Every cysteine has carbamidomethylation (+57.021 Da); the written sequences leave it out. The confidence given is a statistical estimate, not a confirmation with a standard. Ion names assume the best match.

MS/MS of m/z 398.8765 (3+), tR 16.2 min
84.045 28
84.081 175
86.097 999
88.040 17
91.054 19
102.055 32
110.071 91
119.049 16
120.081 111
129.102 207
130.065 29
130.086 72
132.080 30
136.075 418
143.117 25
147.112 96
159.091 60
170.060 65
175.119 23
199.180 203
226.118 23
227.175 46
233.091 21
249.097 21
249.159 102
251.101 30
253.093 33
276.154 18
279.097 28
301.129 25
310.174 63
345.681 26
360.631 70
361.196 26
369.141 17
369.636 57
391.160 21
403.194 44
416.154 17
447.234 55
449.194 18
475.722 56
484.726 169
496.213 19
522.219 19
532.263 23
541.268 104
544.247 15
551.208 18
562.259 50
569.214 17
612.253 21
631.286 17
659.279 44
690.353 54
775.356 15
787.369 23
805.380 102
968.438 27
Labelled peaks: 147.112 -> y1; 310.174 -> y2; 447.234 -> y3; 562.259 -> y4; 690.353 -> y5; 345.681 -> y5++; 805.380 -> y6; 403.194 -> y6++; 968.438 -> y7; 484.726 -> y7++; 541.268 -> y8++; 227.175 -> b2; 129.102 -> y1-H2O; 130.086 -> y1-NH3; 544.247 -> y4-H2O; 787.369 -> y6-H2O; 475.722 -> y7-H2O++; 532.263 -> y8-H2O++; 199.180 -> a2; 251.101 -> int(YD-CO); 253.093 -> int(DH); 279.097 -> int(YD); 301.129 -> int(HY); 416.154 -> int(DHY); 496.213 -> int(DKDH); 522.219 -> int(YDKD); 84.081 -> K-NH3 immonium; 86.097 -> L/I immonium; 88.040 -> D immonium; 110.071 -> H immonium; 136.075 -> Y immonium
Candidates:
1) ILYDKDHYK (confidence 0.99)
Elemental formula: C56H83N13O16
Intensity explained: 77%
Source protein: GTP-binding protein 4 (GTPBP4, Q9BZE4)
Position in protein: 85-93
Protein's organism: Homo sapiens
Observed mass: 1193.608 Da

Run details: The sample analysed here came from Homo sapiens. The sample: strain: K562; treatment: none (nuclear proteome); extract: nuclear extract, FASP digest; method: label-free, SAX fractionation; fraction: SAX pH 6. Which fragmentation method? HCD.